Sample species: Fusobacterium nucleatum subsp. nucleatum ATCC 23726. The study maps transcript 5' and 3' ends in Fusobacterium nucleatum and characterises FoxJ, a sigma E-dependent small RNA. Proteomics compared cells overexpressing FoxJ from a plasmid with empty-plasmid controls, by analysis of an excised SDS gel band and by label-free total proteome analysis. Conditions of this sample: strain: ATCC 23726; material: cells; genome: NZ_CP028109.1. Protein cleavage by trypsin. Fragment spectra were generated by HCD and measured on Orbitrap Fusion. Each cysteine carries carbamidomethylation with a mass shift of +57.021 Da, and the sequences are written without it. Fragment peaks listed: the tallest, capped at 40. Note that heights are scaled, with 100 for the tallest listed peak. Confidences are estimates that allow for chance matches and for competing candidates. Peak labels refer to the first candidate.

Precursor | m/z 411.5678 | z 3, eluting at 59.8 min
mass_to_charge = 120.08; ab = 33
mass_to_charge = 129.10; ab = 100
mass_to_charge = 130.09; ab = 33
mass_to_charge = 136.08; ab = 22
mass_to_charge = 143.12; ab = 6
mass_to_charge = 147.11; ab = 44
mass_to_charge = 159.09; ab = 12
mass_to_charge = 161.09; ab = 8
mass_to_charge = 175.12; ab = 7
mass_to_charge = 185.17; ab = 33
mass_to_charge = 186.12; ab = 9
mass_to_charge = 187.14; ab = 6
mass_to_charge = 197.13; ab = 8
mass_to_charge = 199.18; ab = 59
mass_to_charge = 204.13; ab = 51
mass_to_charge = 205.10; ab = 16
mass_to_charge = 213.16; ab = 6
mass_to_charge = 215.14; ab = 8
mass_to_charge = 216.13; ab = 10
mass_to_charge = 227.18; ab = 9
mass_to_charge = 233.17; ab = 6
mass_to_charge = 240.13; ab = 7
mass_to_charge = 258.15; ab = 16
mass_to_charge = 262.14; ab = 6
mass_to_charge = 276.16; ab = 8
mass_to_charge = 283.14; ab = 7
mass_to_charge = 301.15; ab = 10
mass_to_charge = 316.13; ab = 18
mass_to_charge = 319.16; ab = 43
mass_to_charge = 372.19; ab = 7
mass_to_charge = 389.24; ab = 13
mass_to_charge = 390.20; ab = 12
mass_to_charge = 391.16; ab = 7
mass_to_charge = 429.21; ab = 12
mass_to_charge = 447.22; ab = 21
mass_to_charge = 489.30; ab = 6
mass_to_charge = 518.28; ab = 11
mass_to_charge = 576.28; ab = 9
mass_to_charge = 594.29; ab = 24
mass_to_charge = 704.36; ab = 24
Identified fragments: 147.11 y1 +K, 276.16 y2 +E, 389.24 y3 +L, 518.28 y4 +E, 704.36 y5 +W, 213.16 b2 +VL, 129.10 y1-H2O, 130.09 y1-NH3, 258.15 y2-H2O, 185.17 a2, 429.21 internal WEL, 159.09 immonium W
Candidate: VLTSKWELEK
Confidence: near certain, 99%
Formula: C57H93N13O17 | Monoisotopic mass: 1231.6812 Da | Precursor mass error: +0.3 ppm | Backbone bonds with an ion: 6 of 9 | Organism: Fusobacterium nucleatum | Precursor neutral mass: 1231.682 Da